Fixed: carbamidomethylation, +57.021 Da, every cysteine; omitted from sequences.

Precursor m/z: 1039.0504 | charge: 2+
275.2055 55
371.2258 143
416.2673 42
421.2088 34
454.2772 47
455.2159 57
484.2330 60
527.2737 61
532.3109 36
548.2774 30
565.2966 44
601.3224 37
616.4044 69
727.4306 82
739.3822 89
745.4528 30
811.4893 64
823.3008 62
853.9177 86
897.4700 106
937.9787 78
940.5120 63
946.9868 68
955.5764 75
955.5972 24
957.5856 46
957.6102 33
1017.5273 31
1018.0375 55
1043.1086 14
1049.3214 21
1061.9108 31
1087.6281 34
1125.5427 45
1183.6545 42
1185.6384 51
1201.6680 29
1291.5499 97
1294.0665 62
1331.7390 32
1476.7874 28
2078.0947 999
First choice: AIVSTEFENMPIEDILKK
Match probability: 0.90
PTMs: none
Molecular formula: C93H153N21O30S
Monoisotopic mass: 2076.0813 Da
Intensity explained: 27%
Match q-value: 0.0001
Source protein: Superoxide dismutase (SAMN05444388_105342, A0A1M5PEC3)
Position in protein: 95-112
Stretches of unproven order: A1-I2, T5-E6, F7-M10, P11-I12, D14-L16
Marked peaks: 275.2055 -> y2, 371.2258 -> b4, 455.2159 -> internal-PIED, 601.3224 -> b6, 616.4044 -> y5, 727.4306 -> y6-H2O, 745.4528 -> y6, 897.4700 -> y15++, 937.9787 -> y16-H2O++, 946.9868 -> y16++, 955.5764 -> y8, 1183.6545 -> y10-NH3, 1476.7874 -> y12

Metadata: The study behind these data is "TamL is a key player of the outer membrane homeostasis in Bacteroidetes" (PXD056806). Organism: Flavobacterium johnsoniae. The sample: medium: CYE medium. Digestion: trypsin. Instrument = timsTOF Pro.